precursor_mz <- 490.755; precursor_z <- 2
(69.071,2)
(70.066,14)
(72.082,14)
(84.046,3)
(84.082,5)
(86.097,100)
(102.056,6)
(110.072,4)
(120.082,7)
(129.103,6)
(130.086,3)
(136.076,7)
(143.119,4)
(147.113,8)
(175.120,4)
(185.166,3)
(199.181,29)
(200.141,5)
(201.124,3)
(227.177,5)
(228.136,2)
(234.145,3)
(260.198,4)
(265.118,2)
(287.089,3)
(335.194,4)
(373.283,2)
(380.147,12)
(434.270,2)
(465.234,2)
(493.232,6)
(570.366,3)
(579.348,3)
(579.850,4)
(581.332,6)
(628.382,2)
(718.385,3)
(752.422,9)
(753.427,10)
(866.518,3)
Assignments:
86.10,imm. L/I
72.08,imm. V
147.11,y1+
120.08,imm. F
102.06,imm. E
129.10,y1-H2O+
581.33,y5+
84.08,imm. K-NH3
335.19,y3+
287.09,b2+
130.09,y1-NH3+
201.12,internal-VT
234.15,y2+
84.05,imm. E-H2O
Candidate: (fo)-EELFVTSK
Confidence: 75%

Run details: The origin of the sample is Homo sapiens. The sample: material: kidney biopsy, formalin-fixed paraffin-embedded; clinical group: focal segmental glomerulosclerosis (children). The sample was digested using trypsin. Acquisition: HCD on Q Exactive HF.